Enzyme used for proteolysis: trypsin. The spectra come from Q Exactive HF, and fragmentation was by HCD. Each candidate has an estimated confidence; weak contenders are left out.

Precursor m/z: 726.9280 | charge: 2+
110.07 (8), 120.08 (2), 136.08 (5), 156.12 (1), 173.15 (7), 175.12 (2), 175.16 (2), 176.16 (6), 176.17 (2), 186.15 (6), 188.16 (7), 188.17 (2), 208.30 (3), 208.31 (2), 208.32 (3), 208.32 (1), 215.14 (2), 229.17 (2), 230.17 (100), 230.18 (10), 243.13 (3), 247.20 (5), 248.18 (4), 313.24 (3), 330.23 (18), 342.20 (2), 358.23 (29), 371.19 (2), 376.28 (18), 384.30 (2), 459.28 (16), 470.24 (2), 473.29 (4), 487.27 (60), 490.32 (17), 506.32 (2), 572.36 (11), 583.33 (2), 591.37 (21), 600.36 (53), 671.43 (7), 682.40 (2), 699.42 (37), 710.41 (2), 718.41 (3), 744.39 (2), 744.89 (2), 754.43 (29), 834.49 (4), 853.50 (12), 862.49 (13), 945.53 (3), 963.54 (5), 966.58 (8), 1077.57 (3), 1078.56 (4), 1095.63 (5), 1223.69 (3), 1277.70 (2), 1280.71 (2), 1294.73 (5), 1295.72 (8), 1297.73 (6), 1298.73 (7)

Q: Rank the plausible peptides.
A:
* (+229.16)-QELVYTNK(+229.16), probability 99%

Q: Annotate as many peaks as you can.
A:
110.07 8 unassigned
120.08 2 unassigned
136.08 5 imm(Y)
156.12 1 unassigned
173.15 7 unassigned
175.12 2 unassigned
175.16 2 unassigned
176.16 6 unassigned
176.17 2 unassigned
186.15 6 unassigned
188.16 7 unassigned
188.17 2 unassigned
208.30 3 unassigned
208.31 2 unassigned
208.32 3 unassigned
208.32 1 unassigned
215.14 2 int(EL-CO)
229.17 2 unassigned
230.17 100 whole tag
230.18 10 unassigned
243.13 3 int(EL)
247.20 5 unassigned
248.18 4 unassigned
313.24 3 unassigned
330.23 18 a1
342.20 2 int(ELV)
358.23 29 b1
371.19 2 unassigned
376.28 18 y1
384.30 2 unassigned
459.28 16 a2
470.24 2 b2-NH3
473.29 4 y2-NH3
487.27 60 b2
490.32 17 y2
506.32 2 unassigned
572.36 11 a3
583.33 2 b3-NH3
591.37 21 y3
600.36 53 b3
671.43 7 a4
682.40 2 b4-NH3
699.42 37 b4
710.41 2 unassigned
718.41 3 p-NH3 2+
744.39 2 unassigned
744.89 2 unassigned
754.43 29 y4
834.49 4 a5
853.50 12 y5
862.49 13 b5
945.53 3 b6-H2O
963.54 5 b6
966.58 8 y6
1077.57 3 b7
1078.56 4 unassigned
1095.63 5 y7
1223.69 3 unassigned
1277.70 2 unassigned
1280.71 2 unassigned
1294.73 5 unassigned
1295.72 8 unassigned
1297.73 6 unassigned
1298.73 7 unassigned

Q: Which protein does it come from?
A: Optineurin (OPTN, Q96CV9), residues 352 to 359.

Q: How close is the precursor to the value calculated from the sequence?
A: Computed m/z 726.9268, giving +1.7 ppm error.